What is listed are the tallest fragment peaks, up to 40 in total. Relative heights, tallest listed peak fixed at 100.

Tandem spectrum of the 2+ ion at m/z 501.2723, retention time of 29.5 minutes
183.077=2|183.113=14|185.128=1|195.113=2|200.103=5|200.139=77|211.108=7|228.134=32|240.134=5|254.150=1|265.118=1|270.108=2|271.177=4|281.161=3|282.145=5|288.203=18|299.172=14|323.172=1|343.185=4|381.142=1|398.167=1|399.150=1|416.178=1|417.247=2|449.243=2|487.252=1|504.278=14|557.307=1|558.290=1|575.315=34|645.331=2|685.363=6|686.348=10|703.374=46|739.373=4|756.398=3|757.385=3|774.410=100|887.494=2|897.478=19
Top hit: NLAQASEIR (confidence 0.99)
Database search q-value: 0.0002
Source protein: NADH:ubiquinone reductase (non-electrogenic) (ndh, Q8KFF8)
Observed mass: 1000.530 Da
Order taken from the database: I8-R9
Fragment matches: 185.13 = internal-LA, 200.10 = internal-AQ, 200.14 = a2, 211.11 = b2-NH3, 228.13 = b2, 271.18 = a3, 281.16 = b3-H2O, 282.15 = b3-NH3, 288.20 = y2, 299.17 = b3, 343.19 = y6-H2O++, 416.18 = internal-QASE, 417.25 = y3, 487.25 = y4-NH3, 504.28 = y4, 557.31 = y5-H2O, 558.29 = y5-NH3, 575.32 = y5, 685.36 = y6-H2O, 686.35 = y6-NH3, 703.37 = y6, 756.40 = y7-H2O, 757.39 = y7-NH3, 774.41 = y7, 887.49 = y8

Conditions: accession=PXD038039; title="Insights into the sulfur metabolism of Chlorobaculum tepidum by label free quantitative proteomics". Sample source (organism): Chlorobaculum tepidum TLS. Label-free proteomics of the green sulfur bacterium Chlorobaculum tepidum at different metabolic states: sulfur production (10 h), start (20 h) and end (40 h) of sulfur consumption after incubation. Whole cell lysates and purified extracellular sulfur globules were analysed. Experimental condition: material: extracellular sulfur globules; time: 20 hours post incubation. The digesting enzyme was trypsin. Peptide fragmentation: HCD.